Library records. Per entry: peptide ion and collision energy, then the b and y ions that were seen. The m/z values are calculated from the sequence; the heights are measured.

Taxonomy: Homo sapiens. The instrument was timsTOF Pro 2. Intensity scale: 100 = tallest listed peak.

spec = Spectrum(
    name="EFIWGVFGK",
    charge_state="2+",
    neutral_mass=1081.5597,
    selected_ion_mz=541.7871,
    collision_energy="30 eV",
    mz=[277.118, 351.203, 450.271, 507.293, 693.372, 806.456, 953.524],
    intensity=[22, 100, 25, 29, 98, 47, 25],
    label=["b2", "y3", "y4", "y5", "y6", "y7", "y8"]
)

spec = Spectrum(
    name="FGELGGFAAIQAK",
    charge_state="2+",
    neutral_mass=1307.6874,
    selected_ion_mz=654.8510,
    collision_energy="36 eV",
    mz=[205.097, 334.140, 346.208, 447.224, 459.293, 504.245, 530.330, 601.367, 748.435, 779.372, 805.457, 862.478, 975.562, 1161.626],
    intensity=[36, 17, 89, 17, 8, 9, 8, 100, 8, 8, 8, 74, 17, 20],
    label=["b2", "b3", "y3", "b4", "y4", "b5", "y5", "y6", "y7", "b8", "y8", "y9", "y10", "y12"]
)

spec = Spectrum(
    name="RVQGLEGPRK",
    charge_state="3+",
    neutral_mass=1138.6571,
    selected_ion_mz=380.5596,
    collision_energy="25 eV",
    mz=[384.235, 400.267, 441.257, 457.288, 554.341, 586.331, 683.383, 699.415],
    intensity=[70, 23, 62, 100, 10, 60, 44, 50],
    label=["b3", "y3", "b4", "y4", "b5", "y5", "b6", "y6"]
)

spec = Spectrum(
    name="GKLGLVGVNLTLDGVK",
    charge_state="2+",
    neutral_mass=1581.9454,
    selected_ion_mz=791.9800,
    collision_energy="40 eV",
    mz=[299.208, 303.203, 356.229, 418.230, 469.313, 568.382, 625.403, 632.361, 724.472, 745.445, 838.515, 859.488, 951.599, 958.557, 1015.578, 1114.647, 1227.731, 1280.757, 1284.752, 1337.779, 1397.836, 1436.847],
    intensity=[57, 63, 61, 21, 100, 84, 76, 85, 70, 10, 29, 47, 36, 10, 61, 40, 36, 23, 82, 11, 41, 40],
    label=["b3", "y3", "b4", "y4", "b5", "b6", "b7", "y6", "b8", "y7", "b9", "y8", "b10", "y9", "y10", "y11", "y12", "b13", "y13", "b14", "y14", "b15"]
)

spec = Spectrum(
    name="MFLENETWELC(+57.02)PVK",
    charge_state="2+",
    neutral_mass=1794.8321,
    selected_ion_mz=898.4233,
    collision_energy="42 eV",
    mz=[246.181, 279.116, 343.234, 392.200, 503.265, 521.243, 616.349, 745.391, 865.376, 931.471, 1032.518, 1051.455, 1161.561, 1275.604, 1404.646, 1517.730, 1649.734],
    intensity=[24, 57, 46, 85, 69, 45, 60, 11, 85, 11, 100, 43, 25, 59, 52, 13, 14],
    label=["y2", "b2", "y3", "b3", "y4", "b4", "y5", "y6", "b7", "y7", "y8", "b8", "y9", "y10", "y11", "y12", "b13"]
)

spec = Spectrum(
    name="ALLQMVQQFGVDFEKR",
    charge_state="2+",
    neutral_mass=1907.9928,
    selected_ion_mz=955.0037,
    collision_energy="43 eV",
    mz=[298.213, 303.214, 426.271, 432.257, 557.312, 579.325, 656.380, 694.352, 784.439, 793.420, 850.442, 997.510, 1059.566, 1116.587, 1125.569, 1215.655, 1253.627, 1352.696, 1483.736, 1611.795],
    intensity=[82, 66, 40, 23, 100, 87, 84, 69, 74, 44, 16, 76, 35, 39, 53, 92, 68, 71, 18, 47],
    label=["b3", "y2", "b4", "y3", "b5", "y4", "b6", "y5", "b7", "y6", "y7", "y8", "b9", "b10", "y9", "b11", "y10", "y11", "y12", "y13"]
)

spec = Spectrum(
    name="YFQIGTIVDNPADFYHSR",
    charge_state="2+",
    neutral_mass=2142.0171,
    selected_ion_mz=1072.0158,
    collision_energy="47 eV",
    mz=[311.139, 439.198, 922.503, 1037.530, 1591.750],
    intensity=[35, 100, 37, 24, 20],
    label=["b2", "b3", "b8", "b9", "y14"]
)

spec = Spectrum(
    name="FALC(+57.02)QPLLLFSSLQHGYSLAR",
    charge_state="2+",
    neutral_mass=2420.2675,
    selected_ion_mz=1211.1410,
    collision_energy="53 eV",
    mz=[446.272, 492.228, 609.336, 620.286, 666.357, 717.339, 803.416, 830.423, 931.474, 943.507, 1203.659, 1218.623, 1365.691, 1478.775, 1490.808],
    intensity=[79, 16, 20, 90, 100, 71, 20, 18, 72, 43, 34, 38, 16, 18, 75],
    label=["y4", "b4", "y5", "b5", "y6", "b6", "y7", "b7", "y8", "b8", "b10", "y11", "y12", "y13", "b13"]
)